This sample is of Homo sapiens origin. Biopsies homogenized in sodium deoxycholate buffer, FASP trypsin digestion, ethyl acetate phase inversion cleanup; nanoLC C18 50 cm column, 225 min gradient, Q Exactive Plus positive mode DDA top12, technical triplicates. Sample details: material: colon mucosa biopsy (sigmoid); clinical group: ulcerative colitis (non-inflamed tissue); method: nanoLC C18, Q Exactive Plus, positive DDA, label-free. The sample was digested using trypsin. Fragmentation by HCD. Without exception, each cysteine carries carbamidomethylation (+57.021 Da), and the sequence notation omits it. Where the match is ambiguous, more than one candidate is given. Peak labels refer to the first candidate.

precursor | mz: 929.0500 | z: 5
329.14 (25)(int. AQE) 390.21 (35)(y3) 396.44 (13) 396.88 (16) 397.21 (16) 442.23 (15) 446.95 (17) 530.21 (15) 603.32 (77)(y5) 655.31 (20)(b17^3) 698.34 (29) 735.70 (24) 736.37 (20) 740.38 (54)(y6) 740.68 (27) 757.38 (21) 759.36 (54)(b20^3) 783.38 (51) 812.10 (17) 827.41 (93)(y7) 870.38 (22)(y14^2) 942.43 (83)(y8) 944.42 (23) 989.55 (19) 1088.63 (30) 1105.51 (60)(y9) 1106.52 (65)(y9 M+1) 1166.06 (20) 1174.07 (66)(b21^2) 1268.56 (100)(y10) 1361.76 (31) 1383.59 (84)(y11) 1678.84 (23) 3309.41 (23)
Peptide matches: {"KHEAFESDLAAHQDRVEQIAAIAQELNELDYYDSHNVNTR with an M+1 precursor": "probable, 85%", "other": "outside chance, 15%"}
Calculated monoisotopic mass: 4639.1964 Da; Bonds covered: 12 of 39; Protein match: Alpha-actinin-4 (ACTN4, O43707); Protein's organism: Homo sapiens; Observed mass: 4640.214 Da (M+1 peak)